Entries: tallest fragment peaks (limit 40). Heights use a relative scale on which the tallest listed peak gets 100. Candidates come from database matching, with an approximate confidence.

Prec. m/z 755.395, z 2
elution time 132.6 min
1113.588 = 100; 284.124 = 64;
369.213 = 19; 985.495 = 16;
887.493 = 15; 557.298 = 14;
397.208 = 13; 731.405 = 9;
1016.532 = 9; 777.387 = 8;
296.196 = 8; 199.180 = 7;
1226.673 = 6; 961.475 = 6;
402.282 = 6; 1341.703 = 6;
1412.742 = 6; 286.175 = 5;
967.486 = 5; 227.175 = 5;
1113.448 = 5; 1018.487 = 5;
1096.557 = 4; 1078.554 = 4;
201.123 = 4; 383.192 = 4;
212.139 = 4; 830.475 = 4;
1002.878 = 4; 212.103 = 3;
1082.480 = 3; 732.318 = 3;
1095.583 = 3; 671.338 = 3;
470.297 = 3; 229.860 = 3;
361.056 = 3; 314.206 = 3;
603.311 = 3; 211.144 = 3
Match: PADLPEGVAEEVRK (confidence 90%)
Mods: none
Calculated monoisotopic mass: 1508.7835 Da
Bonds covered: 9 of 13
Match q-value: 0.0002
Protein: D-alanine--D-alanine ligase (ddl, Q8KCR8)
Residues: 274-287
Protein's organism: Chlorobaculum tepidum
Neutral mass: 1508.775 Da
Specificity: one end was not made by the enzyme
Labelled peaks: y_3 (402.282) | y_6 (731.405) | y_7 (830.475) | y_8 (887.493) | y_9 (1016.532) | y_10 (1113.588) | y_10++ (557.298) | y_11 (1226.673) | y_12 (1341.703) | y_13 (1412.742) | b_3 (284.124) | b_4 (397.208) | y_10-H2O (1095.583) | y_10-NH3 (1096.557) | a_4 (369.213) | internal LP (211.144) | internal PEGV (383.192)

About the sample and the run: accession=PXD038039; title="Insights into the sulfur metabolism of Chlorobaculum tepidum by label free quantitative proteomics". Origin (species): Chlorobaculum tepidum TLS. Conditions of this sample: material: whole cell lysate; time: 40 hours post incubation. Proteins were cut into peptides with trypsin. The method of fragmentation was HCD.